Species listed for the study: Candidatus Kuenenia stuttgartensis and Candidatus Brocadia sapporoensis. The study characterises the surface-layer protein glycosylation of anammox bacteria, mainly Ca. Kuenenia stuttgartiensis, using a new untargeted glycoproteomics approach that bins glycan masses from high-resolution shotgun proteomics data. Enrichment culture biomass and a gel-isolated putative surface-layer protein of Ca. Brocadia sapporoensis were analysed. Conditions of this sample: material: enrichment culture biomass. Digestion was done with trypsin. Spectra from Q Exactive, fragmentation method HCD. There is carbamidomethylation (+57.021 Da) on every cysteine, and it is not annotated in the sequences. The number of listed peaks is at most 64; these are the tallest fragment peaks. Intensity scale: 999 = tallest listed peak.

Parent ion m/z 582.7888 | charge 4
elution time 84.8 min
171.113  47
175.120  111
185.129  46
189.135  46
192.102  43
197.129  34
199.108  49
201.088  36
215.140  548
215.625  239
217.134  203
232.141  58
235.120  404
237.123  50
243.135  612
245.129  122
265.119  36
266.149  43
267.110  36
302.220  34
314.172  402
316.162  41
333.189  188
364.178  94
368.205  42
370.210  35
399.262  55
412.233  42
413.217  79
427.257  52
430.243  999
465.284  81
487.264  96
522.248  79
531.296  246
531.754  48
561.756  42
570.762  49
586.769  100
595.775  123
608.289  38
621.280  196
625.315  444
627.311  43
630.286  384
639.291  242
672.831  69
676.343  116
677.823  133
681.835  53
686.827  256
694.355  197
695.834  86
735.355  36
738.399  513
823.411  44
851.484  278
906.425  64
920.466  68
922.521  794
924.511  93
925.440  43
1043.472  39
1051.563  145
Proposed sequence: HPFWEQVHESLPFYTPTGR 0.70; HPFWEQVHESIPFYTPTGR 0.30
The sequence fits with Ile and with Leu.
Annotated peaks, taking the likeliest candidate: 171.113 int TP-28 | 175.120 y1 | 199.108 int TP | 215.625 y4^2 | 217.134 int PF-28 | 232.141 y2 | 235.120 b2 | 237.123 int YT-28 | 245.129 int PF | 265.119 int YT | 266.149 y5^2 | 267.110 int HE | 316.162 y3-17 | 333.189 y3 | 364.178 b3-18 | 412.233 y4-18 | 413.217 y4-17 | 430.243 y4 | 522.248 b8-18^2 | 531.296 y5 | 586.769 b9-18^2 | 595.775 b9^2 | 625.315 y11-18^2 | 630.286 b10-18^2 | 639.291 b10^2 | 676.343 y6-18 | 686.827 b11-18^2 | 694.355 y6 | 695.834 b11^2 | 735.355 b12-18^2 | 823.411 y7-18 | 906.425 b7-18 | 920.466 y8-18 | 1051.563 y9